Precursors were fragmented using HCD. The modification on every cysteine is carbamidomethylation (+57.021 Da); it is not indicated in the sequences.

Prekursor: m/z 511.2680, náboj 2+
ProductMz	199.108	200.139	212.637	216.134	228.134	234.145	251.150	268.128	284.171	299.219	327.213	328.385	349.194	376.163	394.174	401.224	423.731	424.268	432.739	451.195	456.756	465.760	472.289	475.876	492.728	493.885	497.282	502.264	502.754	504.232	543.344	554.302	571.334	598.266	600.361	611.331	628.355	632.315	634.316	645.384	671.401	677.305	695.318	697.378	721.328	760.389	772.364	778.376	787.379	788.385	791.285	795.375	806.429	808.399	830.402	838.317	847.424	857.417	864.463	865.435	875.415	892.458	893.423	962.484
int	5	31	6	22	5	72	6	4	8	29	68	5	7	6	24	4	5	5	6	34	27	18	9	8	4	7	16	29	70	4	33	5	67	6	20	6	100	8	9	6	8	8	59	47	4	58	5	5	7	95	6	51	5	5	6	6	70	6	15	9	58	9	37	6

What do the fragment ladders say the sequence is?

The precursor appears at m/z 511.2680 with charge 2+; its neutral mass is 1020.521 Da.

y-ion series, C-terminus onward, starting at 19.018 (water plus a proton):
y2 234.145: +215.127 = possibly K + S (order not shown)
y3 394.174: +160.029 = C(+57.02)
y4 451.195: +57.021 = G
y5 598.266: +147.071 = F
y6 695.318: +97.052 = P
y7 808.399: +113.081 = L/I
Delta (MH+ - last y): 213.13 = possibly G + R, or N + V (order not shown)

b series read N-terminus first; origin at a proton (1.007):
b? 327.213: +326.206 = a gap that this step does not resolve
b? 424.268: +97.055 = P
b? 571.334: +147.066 = F
b? 628.355: +57.021 = G
b? 788.385: +160.030 = C(+57.02)
b? 875.415: +87.030 = S
Taking water and the last b ion from MH+ leaves 128.10 = K

Putting the steps together: <gap 213.13>LPFGCSK. This is not a full sequence. Any L could be I.

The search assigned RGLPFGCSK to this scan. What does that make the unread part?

Gap 213.13 -> RG (213.123)
Whole peptide: calculated 1020.517 Da, measured 1020.521.

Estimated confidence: 99%
Fragment ions:
| m/z | ion |
|---|---|
| 212.64 | b4²⁺ |
| 216.13 | y2-H2O |
| 234.15 | y2 |
| 299.22 | a3 |
| 327.21 | b3 |
| 376.16 | y3-H2O |
| 394.17 | y3 |
| 424.27 | b4 |
| 451.20 | y4 |
| 502.26 | precursor-H2O²⁺ |
| 502.75 | precursor-NH3²⁺ |
| 543.34 | a5 |
| 554.30 | b5-NH3 |
| 571.33 | b5 |
| 598.27 | y5 |
| 600.36 | a6 |
| 611.33 | b6-NH3 |
| 628.36 | b6 |
| 677.31 | y6-H2O |
| 695.32 | y6 |
| 760.39 | a7 |
| 788.39 | b7 |
| 808.40 | y7 |
| 847.42 | a8 |
| 857.42 | b8-H2O |
| 875.42 | b8 |